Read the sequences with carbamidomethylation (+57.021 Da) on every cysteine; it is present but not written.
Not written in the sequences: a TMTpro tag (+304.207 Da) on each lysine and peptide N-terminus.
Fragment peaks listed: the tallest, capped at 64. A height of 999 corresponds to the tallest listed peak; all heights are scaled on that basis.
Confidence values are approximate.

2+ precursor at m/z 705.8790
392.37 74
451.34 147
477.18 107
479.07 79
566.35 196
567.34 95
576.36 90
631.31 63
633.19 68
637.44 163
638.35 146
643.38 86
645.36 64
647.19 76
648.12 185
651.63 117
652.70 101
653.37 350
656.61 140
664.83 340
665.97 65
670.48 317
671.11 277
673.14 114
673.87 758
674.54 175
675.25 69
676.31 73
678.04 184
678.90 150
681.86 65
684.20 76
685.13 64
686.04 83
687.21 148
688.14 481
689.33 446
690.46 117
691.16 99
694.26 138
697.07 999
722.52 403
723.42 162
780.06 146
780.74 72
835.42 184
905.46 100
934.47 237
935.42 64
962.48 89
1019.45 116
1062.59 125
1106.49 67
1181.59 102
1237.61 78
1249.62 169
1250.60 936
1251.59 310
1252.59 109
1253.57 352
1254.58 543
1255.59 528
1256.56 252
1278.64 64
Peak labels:
y4: 477.18
y6: 689.33
y8: 905.46
y9: 1019.45
b1: 392.37
b4: 722.52
b5: 835.42
b6: 934.47
b7: 1062.59
a4: 694.26
y5 or b3-NH3: 576.36
prec-H2O^2+: 697.07
y6 13C: 690.46
b4 13C: 723.42
b6 13C: 935.42
Match: SNSELVQSSR [99%]
Precursor mass error: -0.0 ppm | Matched intensity: 26% | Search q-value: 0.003 | Source protein: Keratin, type I cytoskeletal 16 (KRT16, P08779) | Species: Homo sapiens | Observed mass: 1409.743 Da | Cleavage: one end was not made by the enzyme | Order not fixed by the main ion series: S3-E4, S8-R10

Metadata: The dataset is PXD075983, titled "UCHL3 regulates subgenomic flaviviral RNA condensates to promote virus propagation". Material from Homo sapiens was analysed. Conditions of this sample: strain: HEK293; material: streptavidin pulldown of cell lysate; extract: biotinylated proteins (BASU proximity labelling, streptavidin enrichment); mixed conditions: ZIKV sfRNA-BoxB or control RNA motif, Zika virus or mock infection. Digestion of the proteins employed trypsin. Instrument: Q Exactive HF (fragmentation by CID). Fragments were measured at unit resolution, so match them within 0.5 m/z.